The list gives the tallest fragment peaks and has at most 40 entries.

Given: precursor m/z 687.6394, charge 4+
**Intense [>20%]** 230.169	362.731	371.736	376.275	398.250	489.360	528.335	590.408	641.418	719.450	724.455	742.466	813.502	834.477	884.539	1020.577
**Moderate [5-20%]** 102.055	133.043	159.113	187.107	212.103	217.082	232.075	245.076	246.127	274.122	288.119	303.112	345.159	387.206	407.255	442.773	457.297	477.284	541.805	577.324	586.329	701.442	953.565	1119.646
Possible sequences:
- (tmt)-INALTAASEAAC(cam)LIVSVDETIK(tmt) (0.99)
Chemical formula: C114[13C]8H209N27[15N]2O39S | Protein: T-complex protein 1 subunit eta (CCT7, Q99832) | Position in protein: 500-521 | Order taken from the database: I1-N2, S8-I14, S16-V17
Fragment matches: 102.055 (E immonium), 133.043 (C(cam) immonium), 159.113 (internal VS-CO), 187.107 (internal VS), 217.082 (internal SE), 230.169 (tag ion), 232.075 (internal AC(cam)), 245.076 (internal DE), 246.127 (internal C(cam)L-CO), 274.122 (internal C(cam)L), 288.119 (internal ASE), 303.112 (internal AAC(cam)), 345.159 (internal AC(cam)L), 376.275 (y1), 387.206 (internal C(cam)LI), 457.297 (b2), 489.360 (y2), 528.335 (b3), 590.408 (y3), 641.418 (b4), 701.442 (y4-H2O), 719.450 (y4), 724.455 (b5-H2O), 742.466 (b5), 813.502 (b6), 834.477 (y5), 884.539 (b7), 953.565 (b8-H2O), 1020.577 (y7), 1119.646 (y8)

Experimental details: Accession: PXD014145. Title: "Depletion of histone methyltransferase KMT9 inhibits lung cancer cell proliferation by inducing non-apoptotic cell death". The specimen is from Homo sapiens. Recorded for this sample: strain: A549; material: cells; time: 3 days after transfection; medium: DMEM with 10% fetal calf serum; mixed conditions: siControl and siKMT9alpha knock-down, 4 replicates each. Proteins were proteolysed with trypsin. Mass spectrometer: Q Exactive. Fragmentation method: HCD.